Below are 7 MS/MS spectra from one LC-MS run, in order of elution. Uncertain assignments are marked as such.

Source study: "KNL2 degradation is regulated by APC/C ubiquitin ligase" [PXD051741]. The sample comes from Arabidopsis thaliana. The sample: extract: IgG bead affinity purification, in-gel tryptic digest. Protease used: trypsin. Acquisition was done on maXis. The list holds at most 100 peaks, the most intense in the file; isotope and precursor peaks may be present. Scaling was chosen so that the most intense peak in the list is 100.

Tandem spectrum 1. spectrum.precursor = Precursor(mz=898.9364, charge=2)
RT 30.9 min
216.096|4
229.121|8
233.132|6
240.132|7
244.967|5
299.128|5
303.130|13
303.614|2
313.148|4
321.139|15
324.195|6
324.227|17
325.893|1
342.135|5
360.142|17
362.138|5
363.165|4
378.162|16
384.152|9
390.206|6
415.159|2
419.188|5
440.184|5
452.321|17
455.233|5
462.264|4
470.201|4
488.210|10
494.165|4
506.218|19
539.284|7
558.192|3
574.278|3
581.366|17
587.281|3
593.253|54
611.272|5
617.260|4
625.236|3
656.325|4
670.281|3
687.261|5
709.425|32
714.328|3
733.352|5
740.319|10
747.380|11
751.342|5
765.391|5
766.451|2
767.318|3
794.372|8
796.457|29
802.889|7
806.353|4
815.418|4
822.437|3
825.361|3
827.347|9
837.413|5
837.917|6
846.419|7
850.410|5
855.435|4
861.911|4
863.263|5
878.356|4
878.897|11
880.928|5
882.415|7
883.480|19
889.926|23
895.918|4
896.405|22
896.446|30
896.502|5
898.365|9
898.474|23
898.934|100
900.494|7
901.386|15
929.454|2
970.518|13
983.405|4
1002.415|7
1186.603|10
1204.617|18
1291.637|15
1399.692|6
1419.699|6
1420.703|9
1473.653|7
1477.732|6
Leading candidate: PILKEQSSSSFSQGQSS
Conf.: almost certain, 99%
Also possible: nothing close
Assignments:
* 898.934 = precursor^2+
* 593.253 = y6
* 709.425 = b6
* 796.457 = b7
* 889.926 = precursor-H2O^2+
* 506.218 = y5
* 883.480 = b8
* 1204.617 = b11
* 581.366 = b5
* 324.227 = b3
* 452.321 = b4
* 378.162 = y4
* 321.139 = y3
* 1291.637 = b12
* 303.130 = y3-H2O
* 970.518 = b9
* 488.210 = y5-H2O
* 740.319 = y7
* 1186.603 = b11-H2O
* 1420.703 = b13 13C
* 827.347 = y8
* 794.372 = b15-NH3^2+
* 1473.653 = y14
* 846.419 = b16^2+
* 802.889 = b15^2+
* 837.917 = b16-NH3^2+
* 1419.699 = b13
* 850.410 = y16^2+
* 837.413 = b16-H2O^2+
* 216.096 = internal QS
* 363.165 = internal FSQ
* 983.405 = y10-H2O

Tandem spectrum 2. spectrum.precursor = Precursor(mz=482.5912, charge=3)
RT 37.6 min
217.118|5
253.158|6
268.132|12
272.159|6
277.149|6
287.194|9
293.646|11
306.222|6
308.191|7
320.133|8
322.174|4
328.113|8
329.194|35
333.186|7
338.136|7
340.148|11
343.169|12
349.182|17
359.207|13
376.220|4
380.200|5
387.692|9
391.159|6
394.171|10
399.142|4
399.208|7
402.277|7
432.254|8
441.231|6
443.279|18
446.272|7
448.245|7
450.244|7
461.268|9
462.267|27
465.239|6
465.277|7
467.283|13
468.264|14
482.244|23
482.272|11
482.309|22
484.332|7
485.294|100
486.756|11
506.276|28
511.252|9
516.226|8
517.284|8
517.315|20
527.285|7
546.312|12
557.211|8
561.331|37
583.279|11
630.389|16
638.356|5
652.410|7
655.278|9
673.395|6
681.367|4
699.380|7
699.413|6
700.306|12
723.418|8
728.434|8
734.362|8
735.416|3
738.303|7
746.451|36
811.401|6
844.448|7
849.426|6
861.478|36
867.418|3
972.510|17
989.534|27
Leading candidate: VEEVQDGKVISSR
Conf.: almost certain, 99%
Also possible: nothing close
Peptide ends: one end was not made by the enzyme
Assignments:
* 561.331 = y5
* 746.451 = y7
* 861.478 = y8
* 462.267 = y4
* 989.534 = y9
* 349.182 = y3
* 972.510 = y9-NH3
* 700.306 = b6
* 486.756 = y9-NH3^2+
* 340.148 = b3-H2O
* 728.434 = y7-H2O
* 844.448 = y8-NH3
* 867.418 = b8-H2O

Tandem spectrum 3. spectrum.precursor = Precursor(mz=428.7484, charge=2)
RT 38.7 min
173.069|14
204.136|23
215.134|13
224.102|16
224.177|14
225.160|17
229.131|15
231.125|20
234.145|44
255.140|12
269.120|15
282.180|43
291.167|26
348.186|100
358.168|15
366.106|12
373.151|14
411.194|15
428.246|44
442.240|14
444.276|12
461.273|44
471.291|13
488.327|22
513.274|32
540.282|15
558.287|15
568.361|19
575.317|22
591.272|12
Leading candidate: unassigned

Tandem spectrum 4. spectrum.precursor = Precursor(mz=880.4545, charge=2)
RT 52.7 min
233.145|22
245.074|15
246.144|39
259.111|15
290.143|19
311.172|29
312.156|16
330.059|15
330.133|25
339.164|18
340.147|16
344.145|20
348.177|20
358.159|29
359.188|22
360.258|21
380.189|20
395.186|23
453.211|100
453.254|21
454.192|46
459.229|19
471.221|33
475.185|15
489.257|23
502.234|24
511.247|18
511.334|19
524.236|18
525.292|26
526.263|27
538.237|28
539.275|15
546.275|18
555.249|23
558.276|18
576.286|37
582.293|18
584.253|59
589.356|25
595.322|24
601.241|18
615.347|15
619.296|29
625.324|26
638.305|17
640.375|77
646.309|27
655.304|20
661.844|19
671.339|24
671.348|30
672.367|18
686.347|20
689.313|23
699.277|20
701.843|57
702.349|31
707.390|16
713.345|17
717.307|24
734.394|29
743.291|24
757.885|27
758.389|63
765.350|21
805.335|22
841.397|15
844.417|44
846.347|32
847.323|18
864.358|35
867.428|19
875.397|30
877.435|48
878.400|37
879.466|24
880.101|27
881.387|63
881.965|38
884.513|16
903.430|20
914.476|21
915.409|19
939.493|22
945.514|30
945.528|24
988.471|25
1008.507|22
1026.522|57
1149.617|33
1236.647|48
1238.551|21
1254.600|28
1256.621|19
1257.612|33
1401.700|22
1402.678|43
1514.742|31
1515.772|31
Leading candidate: IIRQEPSDSPMFIIN
Conf.: almost certain, 99%
Also possible: nothing close
Peptide ends: one end was not made by the enzyme
Assignments:
* 640.375 = b5
* 1026.522 = b9
* 246.144 = y2
* 1514.742 = b13
* 619.296 = b11-NH3^2+
* 734.394 = y6
* 1254.600 = b11
* 757.885 = b13^2+
* 939.493 = b8
* 1401.700 = b12
* 1008.507 = b9-H2O
* 511.334 = b4

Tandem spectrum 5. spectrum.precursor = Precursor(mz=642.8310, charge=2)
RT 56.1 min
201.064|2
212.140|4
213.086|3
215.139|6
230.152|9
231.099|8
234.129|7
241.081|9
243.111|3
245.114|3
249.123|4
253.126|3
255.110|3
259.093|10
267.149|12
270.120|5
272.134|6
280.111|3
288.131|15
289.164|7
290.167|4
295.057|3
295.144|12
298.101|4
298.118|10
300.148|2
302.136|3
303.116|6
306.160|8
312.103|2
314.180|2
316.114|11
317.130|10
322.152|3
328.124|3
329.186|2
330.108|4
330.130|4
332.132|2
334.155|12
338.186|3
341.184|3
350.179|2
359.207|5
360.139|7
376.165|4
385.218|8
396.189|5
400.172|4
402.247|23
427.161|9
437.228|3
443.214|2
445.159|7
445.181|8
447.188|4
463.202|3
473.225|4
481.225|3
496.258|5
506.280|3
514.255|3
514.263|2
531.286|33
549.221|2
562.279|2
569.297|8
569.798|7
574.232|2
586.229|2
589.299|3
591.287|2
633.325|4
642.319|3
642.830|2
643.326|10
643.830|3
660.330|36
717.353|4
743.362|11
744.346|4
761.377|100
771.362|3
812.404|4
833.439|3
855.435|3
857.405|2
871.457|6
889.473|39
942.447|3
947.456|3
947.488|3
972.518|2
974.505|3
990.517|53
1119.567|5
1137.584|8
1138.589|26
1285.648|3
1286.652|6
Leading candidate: FFTKTEELNR
Conf.: almost certain, 99%
Also possible: nothing close
Peptide ends: one end was not made by the enzyme
Assignments:
* 761.377 = y6
* 990.517 = y8
* 889.473 = y7
* 660.330 = y5
* 531.286 = y4
* 402.247 = y3
* 295.144 = b2
* 267.149 = a2
* 743.362 = y6-H2O
* 259.093 = internal EE
* 241.081 = internal EE-H2O
* 230.152 = internal TK
* 1137.584 = y9
* 385.218 = y3-NH3
* 569.297 = y9^2+
* 231.099 = internal TE
* 569.798 = y9^2+ 13C
* 360.139 = internal TEE
* 289.164 = y2
* 272.134 = y2-NH3
* 871.457 = y7-H2O
* 1119.567 = y9-H2O
* 396.189 = b3
* 744.346 = y6-NH3
* 212.140 = internal TK-H2O
* 473.225 = internal TEEL
* 249.123 = internal FT
* 213.086 = internal TE-H2O
* 506.280 = b4-H2O
* 322.152 = y5-NH3^2+
* 514.263 = y4-NH3
* 642.830 = precursor^2+
* 972.518 = y8-H2O

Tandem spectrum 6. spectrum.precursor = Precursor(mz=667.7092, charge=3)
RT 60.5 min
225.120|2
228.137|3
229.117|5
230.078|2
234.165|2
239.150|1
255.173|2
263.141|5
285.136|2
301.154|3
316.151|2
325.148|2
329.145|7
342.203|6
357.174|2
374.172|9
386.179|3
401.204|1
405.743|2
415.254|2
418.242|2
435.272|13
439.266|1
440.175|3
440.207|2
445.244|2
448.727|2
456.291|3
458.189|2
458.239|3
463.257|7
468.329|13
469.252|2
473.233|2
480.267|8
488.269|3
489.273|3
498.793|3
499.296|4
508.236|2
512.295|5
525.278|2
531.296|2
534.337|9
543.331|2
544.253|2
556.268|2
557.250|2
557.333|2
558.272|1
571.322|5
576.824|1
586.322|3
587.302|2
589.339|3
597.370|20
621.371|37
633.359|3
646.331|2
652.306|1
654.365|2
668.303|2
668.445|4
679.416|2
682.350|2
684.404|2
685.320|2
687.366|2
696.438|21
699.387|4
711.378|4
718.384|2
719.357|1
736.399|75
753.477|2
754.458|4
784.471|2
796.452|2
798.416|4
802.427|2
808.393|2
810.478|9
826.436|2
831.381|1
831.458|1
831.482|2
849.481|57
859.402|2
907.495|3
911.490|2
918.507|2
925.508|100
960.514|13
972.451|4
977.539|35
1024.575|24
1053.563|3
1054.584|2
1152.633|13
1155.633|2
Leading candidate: no reliable match

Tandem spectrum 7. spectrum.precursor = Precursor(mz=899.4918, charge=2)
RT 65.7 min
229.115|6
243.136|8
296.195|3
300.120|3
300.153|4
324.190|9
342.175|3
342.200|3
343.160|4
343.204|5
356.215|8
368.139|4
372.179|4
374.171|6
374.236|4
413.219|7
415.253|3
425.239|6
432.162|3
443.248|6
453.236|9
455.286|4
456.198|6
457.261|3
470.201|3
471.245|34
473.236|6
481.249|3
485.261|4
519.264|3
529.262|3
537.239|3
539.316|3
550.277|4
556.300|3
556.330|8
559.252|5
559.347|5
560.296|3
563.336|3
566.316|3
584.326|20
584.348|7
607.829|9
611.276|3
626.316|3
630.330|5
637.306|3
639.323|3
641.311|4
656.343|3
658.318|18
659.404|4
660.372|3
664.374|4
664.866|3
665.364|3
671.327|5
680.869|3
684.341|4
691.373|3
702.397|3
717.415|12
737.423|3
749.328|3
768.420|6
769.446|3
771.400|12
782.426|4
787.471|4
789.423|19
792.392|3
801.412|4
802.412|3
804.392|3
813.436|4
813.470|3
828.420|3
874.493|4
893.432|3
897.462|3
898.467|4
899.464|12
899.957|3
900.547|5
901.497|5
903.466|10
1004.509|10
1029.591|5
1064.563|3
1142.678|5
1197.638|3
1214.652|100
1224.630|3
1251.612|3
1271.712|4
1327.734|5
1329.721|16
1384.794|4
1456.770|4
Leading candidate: VEIEIAEM[Oxidation]RQLQPLL
Conf.: less likely, 35%
Also possible: another sequence or form - more likely than not, 65%
Assignments:
* 1214.652 = y10
* 471.245 = b4
* 584.326 = b5
* 324.190 = b3-H2O
* 453.236 = b4-H2O
* 607.829 = y10^2+
* 356.215 = internal IEI
* 556.330 = a5
* 229.115 = b2
* 443.248 = a4
* 1327.734 = y11
* 1456.770 = y12
* 664.374 = y11^2+
* 485.261 = internal EIEI
* 342.200 = b3
* 1197.638 = y10-NH3
* 566.316 = b5-H2O